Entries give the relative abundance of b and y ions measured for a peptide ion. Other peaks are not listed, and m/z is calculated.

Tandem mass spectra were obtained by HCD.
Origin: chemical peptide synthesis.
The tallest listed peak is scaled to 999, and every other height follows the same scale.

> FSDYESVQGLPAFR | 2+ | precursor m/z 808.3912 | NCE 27
175.12 60 y1
235.11 70 b2
322.19 40 y2
350.13 230 b3
393.22 40 y3
490.28 999 y4
513.20 60 b4
603.36 80 y5
642.24 100 b5
660.38 490 y6
729.27 40 b6
788.44 460 y7
828.34 30 b7
887.51 140 y8
974.54 330 y9
1013.42 20 b9
1103.58 150 y10
1126.51 30 b10
1266.65 40 y11
1381.67 50 y12
1468.71 10 y13

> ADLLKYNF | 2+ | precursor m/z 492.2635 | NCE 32
166.09 679 y1
187.07 699 b2
280.13 150 y2
300.16 609 b3
399.23 30 y6^2
413.24 130 b4
443.19 210 y3
541.33 40 b5
571.29 999 y4
684.37 859 y5
704.40 180 b6
797.46 330 y6
818.44 130 b7
912.48 90 y7

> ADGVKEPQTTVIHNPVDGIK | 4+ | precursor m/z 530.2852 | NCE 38
147.11 500 y1
187.07 490 b2
244.09 160 b3
260.20 90 y2
317.22 519 y3
343.16 40 b4
432.25 300 y4
440.24 280 y8^2
496.78 40 y9^2
531.31 50 y5
596.84 100 y11^2
600.30 210 b6
601.31 80 b17^3
628.37 999 y6
647.36 80 y12^2
742.41 619 y7
759.92 150 y14^2
824.44 30 y15^2
825.41 30 b8
879.47 470 y8
888.49 30 y16^2
992.55 230 y9
1091.62 30 y10
1293.72 50 y12

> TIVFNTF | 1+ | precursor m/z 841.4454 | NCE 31
166.09 40 y1
215.14 999 b2
267.13 210 y2
314.21 629 b3
381.18 50 y3
461.28 50 b4
528.25 40 y4

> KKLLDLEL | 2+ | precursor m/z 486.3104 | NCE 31
132.10 999 y1
242.19 11 b4^2
257.20 182 b2
261.14 102 y2
299.70 79 b5^2
356.24 102 b6^2
370.28 193 b3
374.23 34 y3
420.76 170 b7^2
483.37 238 b4
598.39 522 b5
711.48 624 b6
840.52 647 b7
843.52 57 y7

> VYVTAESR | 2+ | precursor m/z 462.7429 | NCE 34
175.12 80 y1
262.15 290 y2
263.14 400 b2
362.21 10 b3
391.19 50 y3
462.23 190 y4
563.28 699 y5
662.35 999 y6
825.41 230 y7

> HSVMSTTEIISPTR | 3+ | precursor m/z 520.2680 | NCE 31
175.12 30 y1
187.11 40 y3^2
225.10 60 b2
230.63 20 y4^2
287.17 20 y5^2
324.17 80 b3
373.22 310 y3
437.19 40 b8^2
455.21 120 b4
460.25 959 y4
493.73 10 b9^2
542.24 80 b5
573.34 999 y5
643.29 70 b6
686.42 350 y6
744.33 90 b7
815.46 160 y7
873.38 490 b8
916.51 30 y8
986.46 160 b9

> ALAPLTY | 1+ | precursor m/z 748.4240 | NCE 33
182.08 80 y1
185.13 280 b2
256.17 150 b3
283.13 869 y2
353.22 170 b4
396.21 100 y3
466.30 40 b5
493.27 999 y4
564.30 180 y5
567.35 50 b6

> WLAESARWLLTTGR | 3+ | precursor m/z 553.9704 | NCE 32
175.12 20 y1
300.17 50 b2
333.19 10 y3
434.24 40 y4
501.80 10 y8^2
537.31 20 y9^2
547.32 50 y5
580.83 120 y10^2
645.35 160 y11^2
660.40 10 y6
680.87 999 y12^2
737.41 400 y13^2
846.48 20 y7